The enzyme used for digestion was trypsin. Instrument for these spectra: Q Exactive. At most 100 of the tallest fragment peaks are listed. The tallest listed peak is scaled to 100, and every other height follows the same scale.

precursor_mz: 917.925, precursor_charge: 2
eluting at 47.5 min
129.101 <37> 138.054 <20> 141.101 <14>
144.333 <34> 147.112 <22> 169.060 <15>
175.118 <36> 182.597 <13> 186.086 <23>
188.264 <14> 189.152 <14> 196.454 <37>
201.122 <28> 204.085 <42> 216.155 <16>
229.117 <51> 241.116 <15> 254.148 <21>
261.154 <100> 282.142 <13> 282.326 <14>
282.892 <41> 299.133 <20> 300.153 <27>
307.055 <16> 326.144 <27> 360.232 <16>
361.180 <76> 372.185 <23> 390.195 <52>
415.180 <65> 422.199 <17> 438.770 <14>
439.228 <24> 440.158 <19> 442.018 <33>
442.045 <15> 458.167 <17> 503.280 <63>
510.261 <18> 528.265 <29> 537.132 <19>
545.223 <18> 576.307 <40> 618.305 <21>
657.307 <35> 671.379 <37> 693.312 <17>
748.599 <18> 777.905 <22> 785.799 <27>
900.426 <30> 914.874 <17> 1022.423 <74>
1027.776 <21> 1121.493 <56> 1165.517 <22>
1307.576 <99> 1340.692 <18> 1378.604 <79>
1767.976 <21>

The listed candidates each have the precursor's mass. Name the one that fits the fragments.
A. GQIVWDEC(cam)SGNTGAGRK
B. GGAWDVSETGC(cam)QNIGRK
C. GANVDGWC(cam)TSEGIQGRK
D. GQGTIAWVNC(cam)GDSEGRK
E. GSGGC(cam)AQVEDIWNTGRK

D

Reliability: 99%
Peak annotations: y11 1307.576, y12 1378.604, y9 1022.423, y10 1121.493, y5 576.307, y1-H2O 129.101, b4-H2O 326.144, b5-H2O 439.228, b2 186.086, y1 147.112, b6-H2O 510.261, y3 360.232, b2-NH3 169.060